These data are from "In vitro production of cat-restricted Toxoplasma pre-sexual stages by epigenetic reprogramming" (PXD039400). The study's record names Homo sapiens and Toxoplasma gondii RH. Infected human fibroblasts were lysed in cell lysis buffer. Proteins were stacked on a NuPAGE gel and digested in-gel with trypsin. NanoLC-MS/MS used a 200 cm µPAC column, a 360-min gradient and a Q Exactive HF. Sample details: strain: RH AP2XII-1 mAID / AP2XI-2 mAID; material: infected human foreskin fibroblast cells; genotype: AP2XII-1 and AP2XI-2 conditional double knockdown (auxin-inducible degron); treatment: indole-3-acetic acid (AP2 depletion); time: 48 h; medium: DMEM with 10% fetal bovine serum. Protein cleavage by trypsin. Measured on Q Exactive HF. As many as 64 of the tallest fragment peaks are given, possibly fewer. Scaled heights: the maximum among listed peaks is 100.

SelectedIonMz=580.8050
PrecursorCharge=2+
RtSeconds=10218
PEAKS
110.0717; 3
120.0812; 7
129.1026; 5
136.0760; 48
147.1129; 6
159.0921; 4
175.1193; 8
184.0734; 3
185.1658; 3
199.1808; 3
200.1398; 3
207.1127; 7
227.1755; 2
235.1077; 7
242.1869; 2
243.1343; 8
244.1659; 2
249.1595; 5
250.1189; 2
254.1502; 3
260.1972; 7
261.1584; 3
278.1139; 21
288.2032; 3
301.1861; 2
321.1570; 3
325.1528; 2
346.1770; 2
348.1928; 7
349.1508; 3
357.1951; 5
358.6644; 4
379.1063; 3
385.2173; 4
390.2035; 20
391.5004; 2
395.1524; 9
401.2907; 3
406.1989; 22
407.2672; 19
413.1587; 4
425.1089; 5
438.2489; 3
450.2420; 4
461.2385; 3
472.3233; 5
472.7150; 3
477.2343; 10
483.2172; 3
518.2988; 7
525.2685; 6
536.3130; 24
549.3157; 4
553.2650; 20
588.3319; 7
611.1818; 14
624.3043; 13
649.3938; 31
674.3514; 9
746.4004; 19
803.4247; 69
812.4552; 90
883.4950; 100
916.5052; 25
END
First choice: GGYAYLEFIK, probability 99%
Modified residues: none
Elemental formula: C57H81N11O15
Calculated monoisotopic mass: 1159.5914 Da
Precursor error: +3.5 ppm
Share of listed intensity explained: 64%
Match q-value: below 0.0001
Precursor neutral mass: 1159.595 Da
Order taken from the database: G1-Y3
Assignments: {"y1": 147.1129, "y2": 260.1972, "y3": 407.2672, "y4": 536.3130, "y5": 649.3938, "y6": 812.4552, "y7": 883.4950, "b3": 278.1139, "b4": 349.1508, "y1-18": 129.1026, "y2-18": 242.1869, "y4-18": 518.2988, "a3": 250.1189, "a4": 321.1570, "int. YA-28": 207.1127, "int. YA": 235.1077, "int. LE": 243.1343, "int. FI": 261.1584, "int. AYL": 348.1928, "int. LEF": 390.2035, "int. YLE": 406.1989, "int. AYLE": 477.2343, "int. YLEF": 553.2650, "immonium F": 120.0812, "immonium Y": 136.0760}